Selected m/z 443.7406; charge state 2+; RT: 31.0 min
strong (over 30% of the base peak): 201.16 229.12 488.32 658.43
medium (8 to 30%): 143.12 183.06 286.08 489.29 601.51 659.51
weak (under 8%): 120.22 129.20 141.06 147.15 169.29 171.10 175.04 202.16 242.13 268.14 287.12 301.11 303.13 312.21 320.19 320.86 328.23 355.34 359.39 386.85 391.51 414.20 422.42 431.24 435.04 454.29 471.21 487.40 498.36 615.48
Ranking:
  DLGLGQQR, 99%
Theoretical neutral mass: 885.4668 Da | Share of listed intensity explained: 78% | Order not shown by the fragments: D1-L2
Assignments: 201.16 (a_2), 658.43 (y_6), 488.32 (y_4), 229.12 (b_2), 286.08 (b_3), 659.51 (y_6+i), 601.51 (y_5), 489.29 (y_4+i), 303.13 (y_2), 431.24 (y_3), 175.04 (y_1), 268.14 (b_3-H2O), 414.20 (y_3-NH3), 471.21 (y_4-NH3)

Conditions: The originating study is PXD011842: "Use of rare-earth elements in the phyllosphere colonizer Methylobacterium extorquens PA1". The biological source of the sample is Methylorubrum extorquens PA1. Conditions of this sample: strain: PA1; material: bacterial cells. For digestion, trypsin was used. The instrument was Orbitrap Fusion, and the fragmentation method was HCD. Fragment m/z values are accurate only to about 0.5.